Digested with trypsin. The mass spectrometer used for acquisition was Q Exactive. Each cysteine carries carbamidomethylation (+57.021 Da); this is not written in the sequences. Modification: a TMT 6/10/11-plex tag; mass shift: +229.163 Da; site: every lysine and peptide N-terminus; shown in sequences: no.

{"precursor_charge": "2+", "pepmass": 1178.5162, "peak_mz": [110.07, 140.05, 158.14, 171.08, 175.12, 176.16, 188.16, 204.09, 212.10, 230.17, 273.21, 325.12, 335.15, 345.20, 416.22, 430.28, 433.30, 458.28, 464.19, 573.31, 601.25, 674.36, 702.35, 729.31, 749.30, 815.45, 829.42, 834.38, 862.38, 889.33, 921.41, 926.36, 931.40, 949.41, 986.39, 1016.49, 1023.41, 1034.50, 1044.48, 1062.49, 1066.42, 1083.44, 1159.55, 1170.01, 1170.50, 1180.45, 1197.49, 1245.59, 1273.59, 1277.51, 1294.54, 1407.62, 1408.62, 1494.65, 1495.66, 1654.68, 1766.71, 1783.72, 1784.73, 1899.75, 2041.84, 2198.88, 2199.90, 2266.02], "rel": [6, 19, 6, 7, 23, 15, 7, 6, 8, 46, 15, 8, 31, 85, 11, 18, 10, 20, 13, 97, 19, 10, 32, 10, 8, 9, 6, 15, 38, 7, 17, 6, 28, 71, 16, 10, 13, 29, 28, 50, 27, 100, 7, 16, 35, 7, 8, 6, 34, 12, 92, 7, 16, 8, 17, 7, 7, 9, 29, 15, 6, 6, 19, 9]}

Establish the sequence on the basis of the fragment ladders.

A neutral mass of 2355.018 Da follows from the precursor at m/z 1178.5162 with charge 2+.

y series, read from the C-terminus, beginning at water plus a proton (19.018):
y1 175.12: +156.10 = R
y2 335.15: +160.03 = C(+57.02)
y3 464.19: +129.04 = E
y4 601.25: +137.06 = H
y5 729.31: +128.06 = Q
y6 889.33: +160.02 = C(+57.02)
y7 986.39: +97.06 = P
y8 1083.44: +97.05 = P
y9 1197.49: +114.05 = N
y10 1294.54: +97.05 = P
y11 1407.62: +113.08 = L/I
y12 1494.65: +87.03 = S
y13 1654.68: +160.03 = C(+57.02)
y14 1783.72: +129.04 = E
Step from the final y ion to the whole peptide (MH+): 572.31 = residues left unassigned

b ions: N-terminus first, starting mass one proton (1.007):
b1 345.20: +344.19 = D with the terminal +229.16
b2 458.28: +113.08 = L/I
b3 573.31: +115.03 = D
b4 702.35: +129.04 = E
b5 862.38: +160.03 = C(+57.02)
b6 949.41: +87.03 = S
b7 1062.49: +113.08 = L/I
b8 1159.55: +97.06 = P
b9 1273.59: +114.04 = N

The peptide comes out as DIDECSLPNPPCQHECR, calculated mass 2355.024 Da. The steps do not tell L from I, so the letters chosen there are not shown by the ladders.

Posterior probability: 0.99
Labelled peaks:
  110.07 H immonium
  175.12 y1
  212.10 int PN
  230.17 tag ion
  335.15 y2
  345.20 b1
  430.28 a2
  458.28 b2
  464.19 y3
  573.31 b3
  601.25 y4
  674.36 a4
  702.35 b4
  729.31 y5
  749.30 int PPCQHE
  834.38 a5
  862.38 b5
  889.33 y6
  921.41 a6
  931.40 b6-H2O
  949.41 b6
  986.39 y7
  1034.50 a7
  1044.48 b7-H2O
  1062.49 b7
  1066.42 y8-NH3
  1083.44 y8
  1159.55 b8
  1180.45 y9-NH3
  1197.49 y9
  1245.59 a9
  1273.59 b9
  1277.51 y10-NH3
  1294.54 y10
  1407.62 y11
  1494.65 y12
  1654.68 y13
  1766.71 y14-NH3
  1783.72 y14